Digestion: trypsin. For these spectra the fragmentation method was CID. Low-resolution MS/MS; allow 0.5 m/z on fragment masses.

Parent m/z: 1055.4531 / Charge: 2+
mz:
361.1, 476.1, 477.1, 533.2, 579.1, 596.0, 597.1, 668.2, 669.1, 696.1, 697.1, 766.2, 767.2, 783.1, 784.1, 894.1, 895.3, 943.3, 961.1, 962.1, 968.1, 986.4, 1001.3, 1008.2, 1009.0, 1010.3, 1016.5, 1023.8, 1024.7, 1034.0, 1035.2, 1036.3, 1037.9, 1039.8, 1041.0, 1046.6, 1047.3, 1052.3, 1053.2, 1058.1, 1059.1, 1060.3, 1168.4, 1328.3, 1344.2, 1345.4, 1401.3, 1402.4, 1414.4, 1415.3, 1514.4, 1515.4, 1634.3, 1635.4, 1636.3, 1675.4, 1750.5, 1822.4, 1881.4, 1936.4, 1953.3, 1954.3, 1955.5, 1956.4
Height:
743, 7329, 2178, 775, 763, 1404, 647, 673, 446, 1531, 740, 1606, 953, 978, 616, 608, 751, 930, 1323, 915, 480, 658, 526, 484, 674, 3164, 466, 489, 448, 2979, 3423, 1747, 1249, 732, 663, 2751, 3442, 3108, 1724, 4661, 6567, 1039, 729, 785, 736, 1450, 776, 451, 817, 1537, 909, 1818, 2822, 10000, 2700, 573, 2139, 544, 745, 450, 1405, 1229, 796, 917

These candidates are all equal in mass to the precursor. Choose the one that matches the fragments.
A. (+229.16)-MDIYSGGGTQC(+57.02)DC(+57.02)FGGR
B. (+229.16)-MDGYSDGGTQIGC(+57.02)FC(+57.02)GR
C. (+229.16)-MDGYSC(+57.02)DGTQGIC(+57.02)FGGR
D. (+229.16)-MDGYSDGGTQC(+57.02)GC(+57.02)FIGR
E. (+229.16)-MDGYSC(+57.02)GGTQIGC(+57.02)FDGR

C, (+229.16)-MDGYSC(+57.02)DGTQGIC(+57.02)FGGR. Matched b and y ions: 7 for A, 7 for B, 16 for C, 8 for D and 10 for E.

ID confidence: 99%
Annotated peaks: 476.1 (b2+), 1058.1 (b7+), 1047.3 (precursor-NH3++), 1052.3 (y10+), 1634.3 (y15+), 477.1 (b2+ isotope), 1053.2 (y10+ isotope), 766.2 (y7+), 696.1 (b4+), 596.0 (y5+), 783.1 (b5+), 767.2 (y7+ isotope), 943.3 (b6+), 1514.4 (b12+), 1414.4 (y13+), 1401.3 (b11+), 533.2 (b3+), 579.1 (y5-NH3+), 361.1 (b1+), 697.1 (b4+ isotope), 1344.2 (b10+), 668.2 (a4+), 597.1 (y5+ isotope), 784.1 (b5+ isotope), 1402.4 (b11+ isotope)